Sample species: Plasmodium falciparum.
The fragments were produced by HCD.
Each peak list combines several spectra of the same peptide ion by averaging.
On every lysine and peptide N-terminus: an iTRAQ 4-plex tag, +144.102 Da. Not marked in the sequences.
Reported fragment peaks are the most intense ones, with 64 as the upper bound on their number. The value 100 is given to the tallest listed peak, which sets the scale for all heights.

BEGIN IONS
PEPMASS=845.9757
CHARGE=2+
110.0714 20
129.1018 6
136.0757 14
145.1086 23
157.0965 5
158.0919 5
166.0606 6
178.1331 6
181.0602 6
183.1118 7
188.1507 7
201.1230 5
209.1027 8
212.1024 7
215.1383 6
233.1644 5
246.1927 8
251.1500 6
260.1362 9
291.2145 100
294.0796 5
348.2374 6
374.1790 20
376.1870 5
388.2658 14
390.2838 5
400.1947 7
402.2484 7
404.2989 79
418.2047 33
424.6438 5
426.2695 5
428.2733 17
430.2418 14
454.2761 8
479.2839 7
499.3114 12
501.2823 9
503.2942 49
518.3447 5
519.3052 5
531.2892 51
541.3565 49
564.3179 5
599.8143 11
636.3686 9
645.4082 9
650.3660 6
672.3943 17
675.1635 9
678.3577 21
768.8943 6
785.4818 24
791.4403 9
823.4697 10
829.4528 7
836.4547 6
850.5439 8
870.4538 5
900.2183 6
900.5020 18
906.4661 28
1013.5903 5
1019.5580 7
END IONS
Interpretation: DTGIFLDLMHLK, 99%
Mods: only the fixed ones; Elemental formula: C72[13C]6H127N17[15N]2O20S; Theoretical neutral mass: 1689.9367 Da; Explained intensity: 63%; Bonds covered: 10 of 11; Order not shown by the fragments: T2-G3
Ions assigned:
- 110.0714: imm(H)
- 145.1086: tag ion
- 251.1500: int. HL
- 260.1362: b1
- 291.2145: y1
- 376.1870: int. FLD
- 400.1947: b3-H2O
- 404.2989: y2
- 418.2047: b3
- 503.2942: a4
- 531.2892: b4
- 541.3565: y3
- 650.3660: a5
- 672.3943: y4
- 678.3577: b5
- 785.4818: y5
- 791.4403: b6
- 900.5020: y6
- 906.4661: b7
- 1013.5903: y7
- 1019.5580: b8